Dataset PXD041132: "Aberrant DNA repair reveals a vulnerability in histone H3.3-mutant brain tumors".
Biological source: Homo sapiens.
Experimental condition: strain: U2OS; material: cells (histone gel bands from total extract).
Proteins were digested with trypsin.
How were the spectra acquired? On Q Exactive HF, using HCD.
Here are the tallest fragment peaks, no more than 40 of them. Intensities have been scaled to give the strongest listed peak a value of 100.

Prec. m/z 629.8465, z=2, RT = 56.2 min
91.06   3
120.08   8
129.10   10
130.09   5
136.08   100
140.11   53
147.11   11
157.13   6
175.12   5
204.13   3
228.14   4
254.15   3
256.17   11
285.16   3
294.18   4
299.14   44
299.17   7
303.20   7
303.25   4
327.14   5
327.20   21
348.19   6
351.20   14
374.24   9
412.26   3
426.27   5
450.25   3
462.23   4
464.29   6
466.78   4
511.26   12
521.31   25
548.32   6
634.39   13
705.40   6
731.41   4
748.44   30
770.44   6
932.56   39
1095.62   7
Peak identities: {"120.08": "imm(F)", "129.10": "y(1)-18", "130.09": "y(1)-17", "136.08": "imm(Y)", "147.11": "y(1)", "228.14": "int. NI", "285.16": "int. NIG", "294.18": "y(2)", "299.14": "a(2)", "299.17": "int. K[+56.0262]N", "327.14": "b(2)", "348.19": "int. YK[+56.0262]", "351.20": "y(3)", "412.26": "int. K[+56.0262]NI", "462.23": "int. YK[+56.0262]N", "464.29": "y(4)", "466.78": "y(8)^2+", "511.26": "b(3)", "521.31": "y(5)", "548.32": "y(9)^2+", "634.39": "y(6)", "731.41": "y(7)-17", "748.44": "y(7)", "932.56": "y(8)", "1095.62": "y(9)"}
Matches:
- YYK[+56.0262]NIGLGFK | 90%
Calculated mass: 1257.6758 Da
Error: +2.1 ppm
Bond coverage: 9 of 9
From protein: Small ribosomal subunit protein uS17 (RPS11, P62280)
Protein's organism: Homo sapiens
Neutral mass: 1257.678 Da
Order taken from the database: none